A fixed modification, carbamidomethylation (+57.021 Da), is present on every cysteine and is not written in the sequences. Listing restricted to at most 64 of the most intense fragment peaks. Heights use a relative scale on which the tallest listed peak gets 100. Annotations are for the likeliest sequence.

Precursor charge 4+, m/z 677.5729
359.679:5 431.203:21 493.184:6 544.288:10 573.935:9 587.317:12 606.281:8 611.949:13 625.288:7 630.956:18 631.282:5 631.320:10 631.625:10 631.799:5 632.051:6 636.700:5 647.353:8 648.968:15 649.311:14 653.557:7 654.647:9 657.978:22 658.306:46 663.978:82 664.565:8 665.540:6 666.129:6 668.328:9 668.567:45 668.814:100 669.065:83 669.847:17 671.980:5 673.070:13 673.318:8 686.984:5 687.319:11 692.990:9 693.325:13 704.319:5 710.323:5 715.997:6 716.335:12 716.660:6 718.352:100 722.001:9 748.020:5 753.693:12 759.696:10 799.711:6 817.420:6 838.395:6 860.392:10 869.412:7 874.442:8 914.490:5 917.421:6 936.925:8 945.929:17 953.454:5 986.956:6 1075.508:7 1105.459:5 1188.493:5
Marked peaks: {"431.203": "y3 +HQF", "544.288": "y4 +I", "631.320": "y5 +S", "718.352": "y6 +S", "359.679": "y6++", "817.420": "y7 +V", "874.442": "y8 +G", "860.392": "b16++", "573.935": "b16+++", "917.421": "b17++ +N", "611.949": "b17+++", "945.929": "b18++ +G", "630.956": "b18+++", "663.978": "b19+++ +V", "692.990": "b20+++ +S", "722.001": "b21+++ +S", "759.696": "b22+++ +I", "936.925": "b18-H2O++", "986.956": "b19-NH3++", "673.070": "p-H2O++++", "673.318": "p-NH3++++", "693.325": "b20+++ M+1"}
Best hit: QCQKGSGRPVM[+15.9949]TSANTNGVSSIHQF (prob. 0.90)
Mods: oxidation on M11
Formula: C110H179N37O39S2
From protein: Uncharacterized protein (CHLRE_10g463350v5, A8I1E4)
Residues: 177-201
Taxon: Chlamydomonas reinhardtii
Residues the ladder does not order: Q1-T16, H23-F25

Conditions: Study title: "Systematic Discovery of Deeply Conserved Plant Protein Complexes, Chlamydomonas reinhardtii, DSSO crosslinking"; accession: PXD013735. In terms of species, the sample is from Chlamydomonas reinhardtii. Native lysate fractionated on BioSep SEC-s-4000; fractions crosslinked with 0.5 mM DSSO for 1 h, ultrafiltered, reduced/alkylated, digested with trypsin or chymotrypsin, C18 desalted; Orbitrap Fusion Lumos, 135 min data-dependent MS2 (CID) and MS3 (HCD) crosslink method. Sample conditions: run type: fraction series; strain: UTEX 90; material: whole-cell native extract; treatment: DSSO crosslinking (0.5 mM, 1 hour); extract: size exclusion chromatography fraction of native extract; fraction: SEC fraction 16. Protease used: chymotrypsin. Spectra were recorded on Orbitrap Fusion Lumos using CID fragmentation.